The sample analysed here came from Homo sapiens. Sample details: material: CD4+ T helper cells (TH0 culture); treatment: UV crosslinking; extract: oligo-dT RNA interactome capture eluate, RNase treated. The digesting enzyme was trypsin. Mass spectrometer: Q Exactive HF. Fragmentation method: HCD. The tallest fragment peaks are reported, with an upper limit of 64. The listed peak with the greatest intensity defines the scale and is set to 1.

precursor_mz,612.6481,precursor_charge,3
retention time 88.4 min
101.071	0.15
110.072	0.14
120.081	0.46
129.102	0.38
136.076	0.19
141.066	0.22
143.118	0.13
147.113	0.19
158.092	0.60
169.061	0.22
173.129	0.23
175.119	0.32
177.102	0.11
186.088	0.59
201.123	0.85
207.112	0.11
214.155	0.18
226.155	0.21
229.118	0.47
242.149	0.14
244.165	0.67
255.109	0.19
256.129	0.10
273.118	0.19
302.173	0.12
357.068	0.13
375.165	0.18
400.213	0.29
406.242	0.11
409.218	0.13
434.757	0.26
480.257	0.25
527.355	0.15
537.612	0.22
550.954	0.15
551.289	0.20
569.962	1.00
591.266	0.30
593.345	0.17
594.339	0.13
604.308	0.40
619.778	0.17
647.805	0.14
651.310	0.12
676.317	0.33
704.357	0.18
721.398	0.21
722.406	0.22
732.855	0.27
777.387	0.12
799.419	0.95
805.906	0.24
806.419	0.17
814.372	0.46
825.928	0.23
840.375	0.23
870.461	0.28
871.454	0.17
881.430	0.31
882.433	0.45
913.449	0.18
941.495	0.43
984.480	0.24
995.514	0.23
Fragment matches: no ion series assigned
Best candidate: none found
Precursor neutral mass: 1834.922 Da